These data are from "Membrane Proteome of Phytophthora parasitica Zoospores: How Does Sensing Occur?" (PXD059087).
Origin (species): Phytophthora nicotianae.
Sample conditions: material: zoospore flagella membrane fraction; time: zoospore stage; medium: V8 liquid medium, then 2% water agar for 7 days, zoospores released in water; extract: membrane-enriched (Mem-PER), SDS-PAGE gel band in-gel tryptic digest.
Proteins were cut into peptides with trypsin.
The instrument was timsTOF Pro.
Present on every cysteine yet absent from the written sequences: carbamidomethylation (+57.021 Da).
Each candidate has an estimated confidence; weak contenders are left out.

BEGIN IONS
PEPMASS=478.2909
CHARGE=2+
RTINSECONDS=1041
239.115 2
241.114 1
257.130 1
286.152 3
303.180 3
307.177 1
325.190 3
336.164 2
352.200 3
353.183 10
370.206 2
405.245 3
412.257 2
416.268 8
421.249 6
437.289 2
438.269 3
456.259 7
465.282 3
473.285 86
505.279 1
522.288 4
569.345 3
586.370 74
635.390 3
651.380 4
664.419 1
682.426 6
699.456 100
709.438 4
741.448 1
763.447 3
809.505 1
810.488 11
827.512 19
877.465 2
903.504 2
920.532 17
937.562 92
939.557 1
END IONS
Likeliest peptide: QQLIGLQR
Confidence: 99%
Modifications: none
Formula: C41H74N14O12
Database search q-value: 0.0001
Precursor neutral mass: 954.567 Da
Peak labels:
303.180 y2
416.268 y3
473.285 y4
586.370 y5
699.456 y6
827.512 y7
370.206 b3
286.152 y2-NH3
456.259 y4-NH3
569.345 y5-NH3
682.426 y6-NH3
810.488 y7-NH3
239.115 b2-H2O
352.200 b3-H2O
353.183 b3-NH3
465.282 b4-H2O
635.390 b6-H2O
763.447 b7-H2O
412.257 int. QLIG